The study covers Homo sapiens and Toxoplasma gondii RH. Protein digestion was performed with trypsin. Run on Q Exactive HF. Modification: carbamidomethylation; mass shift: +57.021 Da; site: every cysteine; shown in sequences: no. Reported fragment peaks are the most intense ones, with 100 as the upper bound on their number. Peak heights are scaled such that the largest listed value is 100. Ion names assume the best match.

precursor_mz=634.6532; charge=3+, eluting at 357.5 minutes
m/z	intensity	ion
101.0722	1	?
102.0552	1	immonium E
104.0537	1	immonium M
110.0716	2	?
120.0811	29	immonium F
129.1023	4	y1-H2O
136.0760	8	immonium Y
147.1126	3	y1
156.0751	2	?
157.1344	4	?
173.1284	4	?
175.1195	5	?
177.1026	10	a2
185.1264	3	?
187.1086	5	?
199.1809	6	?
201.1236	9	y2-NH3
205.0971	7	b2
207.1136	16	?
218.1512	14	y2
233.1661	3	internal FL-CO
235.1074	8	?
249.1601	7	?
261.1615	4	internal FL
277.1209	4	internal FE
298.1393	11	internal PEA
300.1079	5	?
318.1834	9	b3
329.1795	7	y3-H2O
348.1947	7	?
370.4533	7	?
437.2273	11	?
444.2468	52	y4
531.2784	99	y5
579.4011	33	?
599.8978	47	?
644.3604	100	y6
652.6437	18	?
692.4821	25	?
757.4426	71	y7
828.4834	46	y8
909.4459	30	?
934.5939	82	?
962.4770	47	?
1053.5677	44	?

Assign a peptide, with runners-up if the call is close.
1) GFLYMDAFEALLSPEAK (prob. 0.99)

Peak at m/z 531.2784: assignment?
m/z 531.2784: y5, the last 5 residues (SPEAK), charge 1+.

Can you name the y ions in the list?
y1, y2, y4, y5, y6, y7 and y8.